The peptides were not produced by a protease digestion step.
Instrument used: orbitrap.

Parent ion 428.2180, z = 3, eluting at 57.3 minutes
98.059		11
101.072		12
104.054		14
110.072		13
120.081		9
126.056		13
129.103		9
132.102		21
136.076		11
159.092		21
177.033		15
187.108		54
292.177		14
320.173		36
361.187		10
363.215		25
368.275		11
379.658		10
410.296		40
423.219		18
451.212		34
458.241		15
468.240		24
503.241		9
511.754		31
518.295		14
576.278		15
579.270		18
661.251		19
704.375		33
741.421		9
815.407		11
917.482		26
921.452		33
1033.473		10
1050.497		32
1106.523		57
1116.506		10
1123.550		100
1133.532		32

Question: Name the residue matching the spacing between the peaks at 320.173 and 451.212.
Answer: The separation is 131.039, consistent with methionine (M) at residue mass 131.040.

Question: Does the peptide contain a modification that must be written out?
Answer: Nope.

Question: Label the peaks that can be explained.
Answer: y1 +I = 132.10, y4 +RET = 518.30, y5 +W = 704.38, b2 +RY = 320.17, b3 +M = 451.21, b4 +Q = 579.27, b6 +WR = 921.45, b7 +E = 1050.50, b8^2 +T = 576.28, y6-NH3 = 815.41, b7-NH3 = 1033.47, b8-H2O = 1133.53, a2 = 292.18, a3 = 423.22, immonium Q = 101.07, immonium M = 104.05, immonium Y = 136.08, immonium W = 159.09

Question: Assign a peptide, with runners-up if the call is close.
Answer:
#1 RYMQWRETI - 99%

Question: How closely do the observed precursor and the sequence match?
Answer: Calculated m/z: 428.2169; error: +2.6 ppm.

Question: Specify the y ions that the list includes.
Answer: y1, y4 and y5.